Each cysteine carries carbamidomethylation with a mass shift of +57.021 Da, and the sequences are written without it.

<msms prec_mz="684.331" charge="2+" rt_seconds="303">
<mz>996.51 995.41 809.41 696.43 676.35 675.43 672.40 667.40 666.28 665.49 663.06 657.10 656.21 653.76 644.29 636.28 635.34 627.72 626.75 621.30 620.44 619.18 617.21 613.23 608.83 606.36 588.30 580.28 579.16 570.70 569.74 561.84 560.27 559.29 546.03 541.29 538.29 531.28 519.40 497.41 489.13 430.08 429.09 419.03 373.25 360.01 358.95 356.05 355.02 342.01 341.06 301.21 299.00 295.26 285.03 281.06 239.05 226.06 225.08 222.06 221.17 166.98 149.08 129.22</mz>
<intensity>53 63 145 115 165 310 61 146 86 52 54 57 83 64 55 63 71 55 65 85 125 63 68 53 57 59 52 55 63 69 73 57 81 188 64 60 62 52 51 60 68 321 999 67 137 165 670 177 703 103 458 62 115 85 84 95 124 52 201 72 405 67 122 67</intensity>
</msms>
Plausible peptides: {"KGDQ(+0.98)ELHGEPTR": "95%"}
Mods: deamidation on Q4
Chemical formula: C56H90N18O22
Matched intensity: 14%
Protein: Cell adhesion molecule 3 (CADM3, Q8N126)
Residues: 167-178
Order taken from the database: G2-D3, Q4-L6, H7-E9, P10-R12
Fragment matches:
301.21	b3
373.25	y3
531.28	a5
559.29	b5 or y5
620.44	y11²⁺
672.40	b6
675.43	prec-H2O²⁺
696.43	y6
809.41	y7 or b7
995.41	b9

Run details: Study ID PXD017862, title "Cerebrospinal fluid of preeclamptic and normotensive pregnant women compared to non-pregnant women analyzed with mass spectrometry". The sample originates from Homo sapiens. Experimental condition: material: cerebrospinal fluid; clinical group: non-pregnant. Peptides were produced with trypsin as the protease. MS instrument: Orbitrap Fusion Lumos | fragmentation: HCD. Low-resolution MS/MS; allow 0.5 m/z on fragment masses.